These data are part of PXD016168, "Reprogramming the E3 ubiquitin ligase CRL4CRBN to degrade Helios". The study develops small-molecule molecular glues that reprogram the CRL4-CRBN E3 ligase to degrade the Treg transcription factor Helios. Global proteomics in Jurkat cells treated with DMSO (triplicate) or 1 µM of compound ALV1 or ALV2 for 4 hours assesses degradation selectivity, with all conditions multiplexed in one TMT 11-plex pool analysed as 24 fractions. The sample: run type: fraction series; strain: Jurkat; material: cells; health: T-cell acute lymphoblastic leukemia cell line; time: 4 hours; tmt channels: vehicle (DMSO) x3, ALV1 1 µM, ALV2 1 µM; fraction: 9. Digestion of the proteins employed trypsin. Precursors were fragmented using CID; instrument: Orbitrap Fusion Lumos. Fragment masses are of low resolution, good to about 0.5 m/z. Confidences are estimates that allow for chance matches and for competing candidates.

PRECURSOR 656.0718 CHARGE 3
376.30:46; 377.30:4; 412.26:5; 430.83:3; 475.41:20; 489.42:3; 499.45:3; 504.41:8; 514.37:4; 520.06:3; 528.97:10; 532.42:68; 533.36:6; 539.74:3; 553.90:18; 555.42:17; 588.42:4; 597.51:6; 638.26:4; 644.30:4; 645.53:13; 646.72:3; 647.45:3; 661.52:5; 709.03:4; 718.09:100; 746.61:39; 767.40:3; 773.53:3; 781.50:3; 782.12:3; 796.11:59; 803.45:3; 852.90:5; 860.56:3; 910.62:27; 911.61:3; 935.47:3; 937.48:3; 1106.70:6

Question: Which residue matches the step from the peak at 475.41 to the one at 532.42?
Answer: Here the gap is 57.01, a match for glycine (G) with its residue mass of 57.02.

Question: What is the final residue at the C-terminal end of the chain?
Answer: K = lysine.

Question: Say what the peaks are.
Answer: {"376.30": "y_1", "475.41": "y_2", "532.42": "y_3", "645.53": "y_4", "773.53": "y_5", "860.56": "y_6", "430.83": "y_6(2+)", "528.97": "y_8(2+)", "555.42": "b_3", "781.50": "b_5", "910.62": "b_6", "504.41": "b_7(2+)", "1106.70": "b_8", "553.90": "b_8(2+)", "597.51": "b_9(2+)", "661.52": "b_10(2+)", "718.09": "b_11(2+)", "746.61": "b_12(2+)", "796.11": "b_13(2+)", "514.37": "y_3-H2O", "588.42": "b_9-H2O(2+)", "709.03": "b_11-H2O(2+)", "377.30": "y_1 13C", "533.36": "y_3 13C", "646.72": "y_4 13C", "911.61": "b_6 13C"}

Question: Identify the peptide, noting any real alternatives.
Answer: (tmt)-VLLPEEPVSQLGVK(tmt)
Confidence: secure